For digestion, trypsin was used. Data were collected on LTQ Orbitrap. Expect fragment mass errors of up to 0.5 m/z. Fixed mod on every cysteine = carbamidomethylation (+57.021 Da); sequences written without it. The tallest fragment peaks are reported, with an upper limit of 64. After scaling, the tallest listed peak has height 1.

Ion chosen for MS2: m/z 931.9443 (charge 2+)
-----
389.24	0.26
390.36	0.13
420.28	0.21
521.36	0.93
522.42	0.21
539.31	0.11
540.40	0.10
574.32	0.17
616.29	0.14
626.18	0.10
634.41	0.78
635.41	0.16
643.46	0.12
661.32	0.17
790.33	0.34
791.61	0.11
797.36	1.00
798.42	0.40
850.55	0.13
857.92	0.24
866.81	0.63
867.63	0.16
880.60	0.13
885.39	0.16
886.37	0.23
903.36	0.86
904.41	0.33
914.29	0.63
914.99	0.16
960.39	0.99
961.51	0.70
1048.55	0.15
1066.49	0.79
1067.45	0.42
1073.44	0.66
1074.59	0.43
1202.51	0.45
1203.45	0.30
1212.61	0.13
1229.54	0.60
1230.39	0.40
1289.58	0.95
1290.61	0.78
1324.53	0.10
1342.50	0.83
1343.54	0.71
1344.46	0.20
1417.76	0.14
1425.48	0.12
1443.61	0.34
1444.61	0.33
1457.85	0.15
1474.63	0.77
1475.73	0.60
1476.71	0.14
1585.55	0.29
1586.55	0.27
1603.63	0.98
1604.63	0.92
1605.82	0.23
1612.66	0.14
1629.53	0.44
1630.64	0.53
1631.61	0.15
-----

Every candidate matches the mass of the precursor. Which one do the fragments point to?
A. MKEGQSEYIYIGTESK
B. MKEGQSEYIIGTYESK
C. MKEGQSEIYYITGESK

The peptide is MKEGQSEIYYITGESK (C). Matched b and y fragment ions: 18 for A, 14 for B and 22 for C.

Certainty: 0.99
Assignments: 420.28 [y4] | 521.36 [y5] | 634.41 [y6] | 797.36 [y7] | 960.39 [y8] | 1073.44 [y9] | 1202.51 [y10] | 1289.58 [y11] | 1417.76 [y12] | 1474.63 [y13] | 1603.63 [y14] | 389.24 [b3] | 574.32 [b5] | 661.32 [b6] | 790.33 [b7] | 903.36 [b8] | 1066.49 [b9] | 1229.54 [b10] | 1342.50 [b11] | 1443.61 [b12] | 616.29 [y6-H2O] | 885.39 [b8-H2O] | 886.37 [b8-NH3] | 1324.53 [b11-H2O] | 1612.66 [b14-NH3] | 522.42 [y5 M+1] | 635.41 [y6 M+1] | 798.42 [y7 M+1] | 904.41 [b8 M+1] | 961.51 [y8 M+1] | 1067.45 [b9 M+1] | 1074.59 [y9 M+1] | 1203.45 [y10 M+1] | 1230.39 [b10 M+1] | 1290.61 [y11 M+1] | 1343.54 [b11 M+1] | 1444.61 [b12 M+1] | 1475.73 [y13 M+1] | 1604.63 [y14 M+1]